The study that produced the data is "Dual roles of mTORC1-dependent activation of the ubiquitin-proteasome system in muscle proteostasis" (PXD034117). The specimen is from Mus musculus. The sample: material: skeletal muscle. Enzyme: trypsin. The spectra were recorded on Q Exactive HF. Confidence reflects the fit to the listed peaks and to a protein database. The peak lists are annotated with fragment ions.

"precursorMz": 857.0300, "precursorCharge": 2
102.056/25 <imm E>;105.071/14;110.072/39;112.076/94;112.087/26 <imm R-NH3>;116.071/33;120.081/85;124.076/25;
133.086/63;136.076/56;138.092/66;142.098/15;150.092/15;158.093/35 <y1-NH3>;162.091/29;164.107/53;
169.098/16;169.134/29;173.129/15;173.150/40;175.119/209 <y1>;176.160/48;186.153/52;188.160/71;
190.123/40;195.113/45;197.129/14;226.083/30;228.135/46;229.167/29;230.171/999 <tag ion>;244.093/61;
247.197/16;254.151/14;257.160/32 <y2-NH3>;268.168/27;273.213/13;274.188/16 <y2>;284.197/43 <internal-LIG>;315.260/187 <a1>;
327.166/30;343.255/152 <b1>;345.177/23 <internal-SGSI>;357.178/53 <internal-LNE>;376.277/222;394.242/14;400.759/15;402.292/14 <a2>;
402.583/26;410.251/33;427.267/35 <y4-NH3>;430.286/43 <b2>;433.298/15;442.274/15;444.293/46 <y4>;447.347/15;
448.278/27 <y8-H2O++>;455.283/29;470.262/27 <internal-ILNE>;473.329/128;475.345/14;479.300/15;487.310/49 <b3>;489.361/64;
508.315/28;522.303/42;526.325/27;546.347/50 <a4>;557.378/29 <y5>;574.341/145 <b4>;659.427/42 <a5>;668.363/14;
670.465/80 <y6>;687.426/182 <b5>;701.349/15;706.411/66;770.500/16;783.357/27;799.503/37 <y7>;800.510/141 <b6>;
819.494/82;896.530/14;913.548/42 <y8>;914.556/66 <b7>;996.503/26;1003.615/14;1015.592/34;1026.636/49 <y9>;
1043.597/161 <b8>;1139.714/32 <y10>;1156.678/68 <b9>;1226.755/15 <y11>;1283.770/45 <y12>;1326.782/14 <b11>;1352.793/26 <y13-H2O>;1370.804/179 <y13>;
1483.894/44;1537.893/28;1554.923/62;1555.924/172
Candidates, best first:
1. (tmt)-ISGSILNELIGLVR, probability 99%
Modifications: a TMT 6/10/11-plex tag on the N-terminus
Theoretical neutral mass: 1712.0399 Da
Cleavages seen: 13 of 13
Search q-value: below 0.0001
Species: Mus musculus
Observed mass: 1712.045 Da
Residues the ladder does not order: none